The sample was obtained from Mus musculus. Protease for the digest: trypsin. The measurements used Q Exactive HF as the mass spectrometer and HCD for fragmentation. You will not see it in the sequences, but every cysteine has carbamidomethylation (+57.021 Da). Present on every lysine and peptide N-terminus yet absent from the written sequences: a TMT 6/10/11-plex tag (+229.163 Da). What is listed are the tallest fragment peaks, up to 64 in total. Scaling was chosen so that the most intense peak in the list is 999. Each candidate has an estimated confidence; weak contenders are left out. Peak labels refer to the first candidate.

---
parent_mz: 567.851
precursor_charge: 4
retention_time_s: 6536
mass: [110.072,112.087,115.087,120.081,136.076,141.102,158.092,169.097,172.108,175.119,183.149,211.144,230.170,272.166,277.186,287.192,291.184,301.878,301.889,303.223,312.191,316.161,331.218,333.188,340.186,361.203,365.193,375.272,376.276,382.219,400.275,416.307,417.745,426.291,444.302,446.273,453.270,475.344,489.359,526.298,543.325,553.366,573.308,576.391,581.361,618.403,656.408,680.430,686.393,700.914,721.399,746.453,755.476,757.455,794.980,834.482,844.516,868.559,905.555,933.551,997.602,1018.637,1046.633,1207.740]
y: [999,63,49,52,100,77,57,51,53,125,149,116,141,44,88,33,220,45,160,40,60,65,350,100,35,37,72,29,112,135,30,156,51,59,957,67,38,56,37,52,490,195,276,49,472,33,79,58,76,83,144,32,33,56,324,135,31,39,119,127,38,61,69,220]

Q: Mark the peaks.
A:
175.119	y1
333.188	y3
446.273	y4
543.325	y5
272.166	y5++
656.408	y6
755.476	y7
868.559	y8
997.602	y9
1207.740	y11
746.453	y14++
794.980	y15++
844.516	y16++
331.218	b1
444.302	b2
581.361	b3
291.184	b3++
680.430	b4
453.270	b7++
700.914	b11++
757.455	b12++
158.092	y1-NH3
316.161	y3-NH3
526.298	y5-NH3
426.291	b2-H2O
303.223	a1
416.307	a2
553.366	a3
141.102	PA-CO internal
169.097	PA internal
183.149	PI-CO internal
211.144	PI internal
312.191	PIT internal
340.186	PIE internal
382.219	PAGR internal
110.072	H immonium
112.087	R-NH3 immonium
230.170	whole tag

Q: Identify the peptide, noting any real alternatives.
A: TIHVPAGRPIELVIPITGR
Match probability: 99%

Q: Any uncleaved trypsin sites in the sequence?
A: No, none.

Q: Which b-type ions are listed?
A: b1, b2, b3, b4, b7, b11 and b12.

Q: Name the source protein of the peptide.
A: Titin (Ttn, A2ASS6), residues 31536 to 31554.